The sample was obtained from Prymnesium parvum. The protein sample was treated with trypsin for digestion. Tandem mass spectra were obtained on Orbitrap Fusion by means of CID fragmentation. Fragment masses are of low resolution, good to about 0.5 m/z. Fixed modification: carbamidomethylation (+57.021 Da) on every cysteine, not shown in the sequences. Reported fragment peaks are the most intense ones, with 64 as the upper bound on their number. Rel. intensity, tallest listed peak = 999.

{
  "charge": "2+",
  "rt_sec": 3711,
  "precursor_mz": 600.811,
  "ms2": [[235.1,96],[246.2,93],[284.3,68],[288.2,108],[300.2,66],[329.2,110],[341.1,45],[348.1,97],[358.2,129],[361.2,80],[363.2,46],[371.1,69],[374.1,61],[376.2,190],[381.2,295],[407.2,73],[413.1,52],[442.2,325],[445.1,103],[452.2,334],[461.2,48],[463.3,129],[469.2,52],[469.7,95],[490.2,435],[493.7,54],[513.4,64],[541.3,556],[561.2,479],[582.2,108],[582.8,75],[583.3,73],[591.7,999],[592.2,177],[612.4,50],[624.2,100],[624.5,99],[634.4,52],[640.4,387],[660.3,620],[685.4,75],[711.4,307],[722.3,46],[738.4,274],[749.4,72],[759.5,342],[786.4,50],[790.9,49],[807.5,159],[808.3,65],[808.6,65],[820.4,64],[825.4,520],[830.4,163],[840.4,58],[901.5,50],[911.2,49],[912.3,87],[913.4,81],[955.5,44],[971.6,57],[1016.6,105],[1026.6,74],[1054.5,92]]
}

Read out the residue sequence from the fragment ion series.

With a charge of 2+, the precursor at m/z 600.811 amounts to 1199.607 Da as a neutral molecule.

For the y series, read from the C-terminus and start from water plus a proton (19.018):
y2 246.2: +227.2 = maybe A + R, or K/Q + V, or L/I + N; order not shown
y3 361.2: +115.0 = D
y4 490.2: +129.0 = E
y5 561.2: +71.0 = A
y6 660.3: +99.1 = V
y7 759.5: +99.2 = V
y8 830.4: +70.9 = A
y9 901.5: +71.1 = A
y10 1016.6: +115.1 = D
Step from the last y ion to MH+: 184.0 = maybe A + L/I, or P + S; order not shown

b series | from N-terminus | start H+ (1.007):
b? 300.2: +299.2 = maybe L/I + W; order not shown
b? 371.1: +70.9 = A
b? 442.2: +71.1 = A
b? 541.3: +99.1 = V
b? 640.4: +99.1 = V
b? 711.4: +71.0 = A
b? 840.4: +129.0 = E
b? 955.5: +115.1 = D
b? 1026.6: +71.1 = A
MH+ minus water minus the last b ion: 156.0 = R

That gives (184.0 Da)DAAVVAEDAR; these steps do not settle the rest.

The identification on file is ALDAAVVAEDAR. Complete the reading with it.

AL accounts for the 184.0 gap (calc. 184.121).
Calculated mass 1199.615 Da; observed 1199.607 Da.

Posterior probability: 99%
Matched peaks:
246.2: y2
300.2: b3
361.2: y3
371.1: b4
442.2: b5
490.2: y4
513.4: a6
541.3: b6
561.2: y5
591.7: prec-H2O^2
612.4: a7
640.4: b7
660.3: y6
711.4: b8
759.5: y7
830.4: y8
840.4: b9
901.5: y9
955.5: b10
1016.6: y10
1026.6: b11